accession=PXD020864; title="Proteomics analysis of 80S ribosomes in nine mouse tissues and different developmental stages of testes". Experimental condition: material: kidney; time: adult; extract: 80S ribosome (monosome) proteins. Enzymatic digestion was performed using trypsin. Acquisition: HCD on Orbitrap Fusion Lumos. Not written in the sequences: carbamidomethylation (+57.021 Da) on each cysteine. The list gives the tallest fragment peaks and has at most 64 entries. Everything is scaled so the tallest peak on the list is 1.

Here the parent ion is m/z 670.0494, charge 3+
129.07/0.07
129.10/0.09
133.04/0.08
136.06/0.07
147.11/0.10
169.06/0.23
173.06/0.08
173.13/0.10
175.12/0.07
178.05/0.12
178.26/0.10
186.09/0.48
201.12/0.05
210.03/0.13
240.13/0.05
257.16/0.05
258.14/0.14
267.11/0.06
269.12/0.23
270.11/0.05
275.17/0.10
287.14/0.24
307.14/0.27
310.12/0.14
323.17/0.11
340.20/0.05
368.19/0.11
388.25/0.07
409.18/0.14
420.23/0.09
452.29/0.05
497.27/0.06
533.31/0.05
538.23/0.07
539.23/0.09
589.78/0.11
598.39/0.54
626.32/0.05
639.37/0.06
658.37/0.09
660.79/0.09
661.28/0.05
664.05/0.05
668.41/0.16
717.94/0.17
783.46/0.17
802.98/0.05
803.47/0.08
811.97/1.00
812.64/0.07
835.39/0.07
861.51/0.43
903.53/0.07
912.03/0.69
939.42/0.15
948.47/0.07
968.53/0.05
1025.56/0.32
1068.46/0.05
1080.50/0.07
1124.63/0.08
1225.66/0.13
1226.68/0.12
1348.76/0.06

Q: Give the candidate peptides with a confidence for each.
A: GQTVGMVAARPVKDPLLQK, probability 99%

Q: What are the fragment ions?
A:
y1-H2O 129.10
y1 147.11
b2-NH3 169.06
int. TV-CO 173.13
b2 186.09
int. TV 201.12
y2-H2O 257.16
y2-NH3 258.14
b3-H2O 269.12
b3-NH3 270.11
y2 275.17
b3 287.14
b4-H2O 368.19
y3 388.25
int. PLLQ 452.29
y5 598.39
p-H2O³⁺ 664.05
y12²⁺ 668.41
y13²⁺ 717.94
y14²⁺ 783.46
y15-NH3²⁺ 803.47
y15²⁺ 811.97
y16²⁺ 861.51
y17-NH3²⁺ 903.53
y17²⁺ 912.03

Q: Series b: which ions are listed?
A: b2 and b3.